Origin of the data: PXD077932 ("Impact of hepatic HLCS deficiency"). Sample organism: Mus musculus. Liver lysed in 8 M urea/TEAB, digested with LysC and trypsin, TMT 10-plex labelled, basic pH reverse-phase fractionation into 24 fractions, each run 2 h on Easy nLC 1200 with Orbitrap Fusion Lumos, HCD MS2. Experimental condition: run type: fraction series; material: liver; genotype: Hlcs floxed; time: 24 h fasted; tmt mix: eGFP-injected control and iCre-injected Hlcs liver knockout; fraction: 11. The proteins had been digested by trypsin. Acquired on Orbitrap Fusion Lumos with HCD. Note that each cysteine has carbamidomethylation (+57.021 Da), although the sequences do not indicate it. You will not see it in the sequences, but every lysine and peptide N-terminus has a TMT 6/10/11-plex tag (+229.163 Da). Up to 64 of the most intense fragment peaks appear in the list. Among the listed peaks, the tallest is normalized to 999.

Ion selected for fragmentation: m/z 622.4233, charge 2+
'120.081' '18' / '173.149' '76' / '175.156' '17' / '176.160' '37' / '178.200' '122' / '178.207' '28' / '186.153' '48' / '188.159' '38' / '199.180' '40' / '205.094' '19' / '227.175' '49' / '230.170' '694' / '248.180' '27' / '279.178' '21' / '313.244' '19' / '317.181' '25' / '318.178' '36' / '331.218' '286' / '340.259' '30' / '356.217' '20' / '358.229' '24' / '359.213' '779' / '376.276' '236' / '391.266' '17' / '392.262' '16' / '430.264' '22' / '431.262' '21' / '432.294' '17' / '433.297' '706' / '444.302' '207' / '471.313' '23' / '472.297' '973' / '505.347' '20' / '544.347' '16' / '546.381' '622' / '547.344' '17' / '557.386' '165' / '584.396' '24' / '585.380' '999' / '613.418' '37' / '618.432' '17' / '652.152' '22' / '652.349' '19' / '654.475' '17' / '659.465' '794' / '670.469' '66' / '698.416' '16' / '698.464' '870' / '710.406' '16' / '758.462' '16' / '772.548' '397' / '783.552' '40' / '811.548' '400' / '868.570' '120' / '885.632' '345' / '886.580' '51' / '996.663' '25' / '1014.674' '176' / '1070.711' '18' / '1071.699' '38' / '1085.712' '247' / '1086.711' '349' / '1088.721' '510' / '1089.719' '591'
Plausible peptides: {"ELILLGK": 0.99}
Modifications: only the fixed ones; Chemical formula: C53[13C]8H108N10[15N]2O14; Calculated mass: 1242.8317 Da; Precursor error: +0.3 ppm; Bond coverage: 6 of 6; Source protein: Transcription factor A, mitochondrial (Tfam, P40630); Protein positions: 147-153; Organism: Mus musculus; Neutral mass: 1242.832 Da
Fragment ions:
m/z 585.380: b3
m/z 472.297: b2
m/z 698.464: b4
m/z 659.465: y4
m/z 359.213: b1
m/z 433.297: y2
m/z 230.170: cleaved tag
m/z 546.381: y3
m/z 811.548: b5
m/z 772.548: y5
m/z 885.632: y6
m/z 331.218: a1
m/z 376.276: y1
m/z 444.302: a2
m/z 557.386: a3
m/z 868.570: b6
m/z 670.469: a4
m/z 227.175: int LI
m/z 199.180: int LI-CO
m/z 783.552: a5
m/z 613.418: precursor-H2O^2
m/z 340.259: int LIL